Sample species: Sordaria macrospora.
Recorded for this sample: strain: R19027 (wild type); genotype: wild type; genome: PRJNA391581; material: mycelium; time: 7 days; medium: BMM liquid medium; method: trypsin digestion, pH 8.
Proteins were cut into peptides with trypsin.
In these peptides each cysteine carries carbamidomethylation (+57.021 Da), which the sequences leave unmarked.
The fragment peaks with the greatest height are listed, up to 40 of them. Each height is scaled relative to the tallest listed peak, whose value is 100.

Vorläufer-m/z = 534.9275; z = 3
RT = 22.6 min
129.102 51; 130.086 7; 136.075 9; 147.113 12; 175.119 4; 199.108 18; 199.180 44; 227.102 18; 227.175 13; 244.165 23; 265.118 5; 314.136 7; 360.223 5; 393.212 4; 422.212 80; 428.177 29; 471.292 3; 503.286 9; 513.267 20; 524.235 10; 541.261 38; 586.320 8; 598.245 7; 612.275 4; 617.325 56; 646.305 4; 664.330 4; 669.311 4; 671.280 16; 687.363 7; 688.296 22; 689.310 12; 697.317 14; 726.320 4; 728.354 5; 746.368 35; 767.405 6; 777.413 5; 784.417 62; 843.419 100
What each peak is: 129.102: y1-H2O, 130.086: y1-NH3, 147.113: y1, 244.165: y2, 314.136: int(PTD), 428.177: int(PTDN), 471.292: y4, 541.261: int(PTDNI), 586.320: y5, 671.280: b6-NH3, 687.363: y6, 784.417: y7
ID: MKDAQNMPTDNIPK
Probability: 99%
Next best: nothing close
Modifications: none
Monoisotopic mass: 1601.7542 Da
Precursor mass error: +4.1 ppm
Intensity explained: 34%
Bonds covered: 6 of 13
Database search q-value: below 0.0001
Source protein: Cell cycle control protein cwf14 (SMACR_08852, A0A8S9A0I0)
Protein positions: 31-44
Neutral mass: 1601.761 Da
Order not shown by the fragments: M1-M7, N11-I12